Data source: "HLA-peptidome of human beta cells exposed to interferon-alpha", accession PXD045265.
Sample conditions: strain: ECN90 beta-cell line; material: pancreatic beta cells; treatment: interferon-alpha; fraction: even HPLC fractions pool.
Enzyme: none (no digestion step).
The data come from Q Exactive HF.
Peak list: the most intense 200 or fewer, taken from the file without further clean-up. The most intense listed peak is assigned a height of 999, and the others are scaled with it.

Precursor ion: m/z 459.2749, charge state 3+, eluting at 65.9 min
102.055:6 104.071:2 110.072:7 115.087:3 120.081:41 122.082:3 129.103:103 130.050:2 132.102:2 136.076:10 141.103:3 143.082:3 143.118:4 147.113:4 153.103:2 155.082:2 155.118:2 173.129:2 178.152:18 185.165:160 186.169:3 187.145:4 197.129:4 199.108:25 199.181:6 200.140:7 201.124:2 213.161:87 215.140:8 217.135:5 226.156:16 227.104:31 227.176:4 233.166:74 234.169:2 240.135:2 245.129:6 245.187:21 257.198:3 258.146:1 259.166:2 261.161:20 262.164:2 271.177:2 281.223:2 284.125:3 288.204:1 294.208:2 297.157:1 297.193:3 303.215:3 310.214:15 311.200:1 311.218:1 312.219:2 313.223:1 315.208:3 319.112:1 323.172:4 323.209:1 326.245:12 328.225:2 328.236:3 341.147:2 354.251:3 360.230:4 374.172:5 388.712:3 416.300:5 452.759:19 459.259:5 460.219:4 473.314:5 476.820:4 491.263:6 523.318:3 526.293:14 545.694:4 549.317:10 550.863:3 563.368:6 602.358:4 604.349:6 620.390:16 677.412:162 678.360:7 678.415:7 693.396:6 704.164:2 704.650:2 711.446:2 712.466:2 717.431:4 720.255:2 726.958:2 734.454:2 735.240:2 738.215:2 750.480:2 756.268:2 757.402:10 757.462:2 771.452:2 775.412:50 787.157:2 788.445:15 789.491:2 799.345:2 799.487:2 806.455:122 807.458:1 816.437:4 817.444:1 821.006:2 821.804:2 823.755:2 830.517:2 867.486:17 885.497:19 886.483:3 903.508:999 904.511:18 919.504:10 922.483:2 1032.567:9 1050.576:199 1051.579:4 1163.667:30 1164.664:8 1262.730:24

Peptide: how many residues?
12 residues.

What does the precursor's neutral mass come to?
Mass (neutral) 1374.803 Da, computed as (m/z − 1.00728) × 3.

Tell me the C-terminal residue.
K = lysine.

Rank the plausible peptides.
IVLFPEGGFLRK [0.99]

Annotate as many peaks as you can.
- 903.508: y8
- 1050.576: y9
- 677.412: y6
- 185.165: a2
- 806.455: y7
- 129.103: y1-H2O
- 213.161: b2
- 233.166: internal LF-CO
- 120.081: immonium F
- 227.104: internal PE
- 1163.667: y10
- 199.108: internal PE-CO
- 1262.730: y11
- 261.161: internal LF
- 885.497: y8-H2O
- 904.511: y8 M+1
- 620.390: y5
- 788.445: y7-H2O
- 326.245: b3
- 1032.567: y9-H2O
- 1164.664: y10 M+1
- 678.415: y6 M+1
- 200.140: y3-NH3++
- 102.055: immonium E
- 563.368: y4
- 245.129: internal FP
- 473.314: b4
- 416.300: y3
- 217.135: internal FP-CO
- 374.172: internal FPE
- 1051.579: y9 M+1
- 147.113: y1
- 360.230: internal VLF
- 886.483: y8-NH3
- 303.215: y2
- 284.125: internal PEG
- 186.169: a2 M+1
- 341.147: internal PEGG
- 234.169: internal LF-CO M+1
- 262.164: internal LF M+1
- 807.458: y7 M+1

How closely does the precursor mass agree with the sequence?
The theoretical value, m/z 459.2747, yields a relative error of +0.4 ppm.

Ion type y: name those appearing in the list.
y1, y2, y3, y4, y5, y6, y7, y8, y9, y10 and y11.

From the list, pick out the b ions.
b2, b3 and b4.

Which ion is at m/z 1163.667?
m/z: 1163.667 | Ion: y10 | Description: the last 10 residues (LFPEGGFLRK), charge 1+